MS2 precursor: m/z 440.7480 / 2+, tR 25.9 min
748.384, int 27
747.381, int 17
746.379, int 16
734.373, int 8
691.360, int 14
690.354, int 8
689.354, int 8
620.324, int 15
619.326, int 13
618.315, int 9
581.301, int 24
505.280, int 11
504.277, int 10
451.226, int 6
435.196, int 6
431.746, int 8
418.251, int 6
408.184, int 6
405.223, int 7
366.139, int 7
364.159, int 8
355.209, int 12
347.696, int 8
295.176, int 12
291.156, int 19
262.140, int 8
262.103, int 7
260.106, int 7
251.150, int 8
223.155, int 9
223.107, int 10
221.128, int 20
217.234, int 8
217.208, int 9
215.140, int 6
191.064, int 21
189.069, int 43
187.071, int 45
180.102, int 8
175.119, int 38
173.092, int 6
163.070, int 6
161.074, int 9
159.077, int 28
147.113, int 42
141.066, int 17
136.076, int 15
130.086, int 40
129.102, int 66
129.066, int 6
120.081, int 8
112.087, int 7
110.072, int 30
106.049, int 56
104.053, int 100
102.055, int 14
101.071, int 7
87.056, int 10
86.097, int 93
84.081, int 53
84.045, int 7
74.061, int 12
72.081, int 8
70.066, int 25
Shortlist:
1. TFRITDK (80%)
Neutral mass: 879.481 Da
Interpreted peaks:
74.061 → a1
84.081 → imm K-NH3
86.097 → imm L/I
112.087 → imm R-NH3
120.081 → imm F
129.102 → y1-H2O
130.086 → y1-NH3
147.113 → y1
221.128 → a2
262.140 → y2
405.223 → b3
431.746 → prec-H2O^2
734.373 → b6
Probable co-eluting peptide: MGANSLER, charge 2, m/z 439.21; its peaks: y1 175.119, b2 189.069, b3 260.106, y4 504.277, y6 689.354, y7 746.379

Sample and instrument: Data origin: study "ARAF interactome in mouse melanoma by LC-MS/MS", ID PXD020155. Organism: Mus musculus. The sample: strain: NRAS-mutated mouse melanoma cells; material: cultured melanoma cells; medium: HAM F-12 with 10% fetal bovine serum; extract: anti-ARAF immunoprecipitation, on-bead tryptic digest. The peptides come from proteins digested with trypsin. Fragmentation was carried out by HCD, with Q Exactive HF-X as the instrument.